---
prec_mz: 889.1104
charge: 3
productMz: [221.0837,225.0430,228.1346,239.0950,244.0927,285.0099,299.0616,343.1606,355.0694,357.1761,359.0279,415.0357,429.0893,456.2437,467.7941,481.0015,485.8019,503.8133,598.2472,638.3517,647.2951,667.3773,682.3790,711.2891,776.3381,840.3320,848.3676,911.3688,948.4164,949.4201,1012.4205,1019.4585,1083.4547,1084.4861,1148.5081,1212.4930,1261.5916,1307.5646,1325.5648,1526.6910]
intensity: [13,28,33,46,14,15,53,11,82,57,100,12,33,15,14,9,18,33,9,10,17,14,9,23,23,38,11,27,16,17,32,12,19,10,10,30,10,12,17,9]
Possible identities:
- LNEVTVALSNVTVLEATAENM[+15.9949]QM[+15.9949]R, 90%
Modifications: oxidation on M21 and oxidation on M23
Theoretical neutral mass: 2664.3099 Da
Precursor mass error: -0.2 ppm
Intensity explained: 41%
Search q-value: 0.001
Protein: Late embryogenesis abundant protein LEA-2 subgroup domain-containing protein (NVIE_013120, A0A060HQV1)
Residues: 35-58
Taxon: Nitrososphaera viennensis
Observed mass: 2664.309 Da
Peak labels:
ion	m/z
b2	228.1346
internal NEV	343.1606
b3	357.1761
b4	456.2437
b6-H2O	638.3517
y5-CH4SO	647.2951
y5	711.2891
y6-CH4SO	776.3381
y6	840.3320
y7	911.3688
y8-CH4SO	948.4164
y8-CH4SO+i	949.4201
y8	1012.4205
y9-CH4SO	1019.4585
y9	1083.4547
y10	1212.4930
y11-H2O	1307.5646

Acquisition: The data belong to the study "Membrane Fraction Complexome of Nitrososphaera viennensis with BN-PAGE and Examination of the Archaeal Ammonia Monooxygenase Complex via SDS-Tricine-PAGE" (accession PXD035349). Origin (species): Nitrososphaera viennensis EN76. Recorded for this sample: strain: EN76; material: membrane fraction; medium: freshwater medium with ammonium chloride and pyruvate; setting: continuous bioreactor culture; extract: n-dodecyl-beta-D-maltoside solubilised membrane proteins, gel bands. Enzyme: trypsin. The measurements were made on Q Exactive HF. These are deconvoluted peaks, so an ion of higher charge, the precursor included, can appear at its 1+ m/z.